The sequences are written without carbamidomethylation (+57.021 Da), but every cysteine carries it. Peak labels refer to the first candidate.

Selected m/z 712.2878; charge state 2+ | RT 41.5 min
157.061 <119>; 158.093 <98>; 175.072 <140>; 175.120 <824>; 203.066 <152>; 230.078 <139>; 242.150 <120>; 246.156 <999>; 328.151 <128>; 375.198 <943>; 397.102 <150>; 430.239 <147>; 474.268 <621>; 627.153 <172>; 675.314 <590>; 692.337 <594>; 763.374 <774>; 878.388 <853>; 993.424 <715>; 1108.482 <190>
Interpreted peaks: 175.120 = y_1 | 246.156 = y_2 | 375.198 = y_3 | 474.268 = y_4 | 692.337 = y_5 | 763.374 = y_6 | 878.388 = y_7 | 993.424 = y_8 | 203.066 = b_2 | 158.093 = y_1-NH3 | 675.314 = y_5-NH3 | 175.072 = a_2 | 230.078 = int(DN)
Leading candidate: SDNNDDAW(+31.99)VEAR, 90%
Formula: C56H82N18O26; Calculated monoisotopic mass: 1422.5648 Da; Matched intensity: 88%; Bond coverage: 9 of 11; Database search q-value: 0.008; Protein: Chaperone, heat shock protein 70 (dnaK, B5YMV8); Precursor neutral mass: 1422.561 Da

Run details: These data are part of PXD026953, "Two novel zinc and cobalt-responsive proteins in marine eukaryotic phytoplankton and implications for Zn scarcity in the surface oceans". Conditions of this sample: organism: Thalassiosira pseudonana; strain: CCMP1335; material: whole cells; treatment: cobalt added (no zinc); time: log phase; medium: EDTA-buffered trace metal seawater medium. Cleavage enzyme: trypsin. Data were collected on Q Exactive.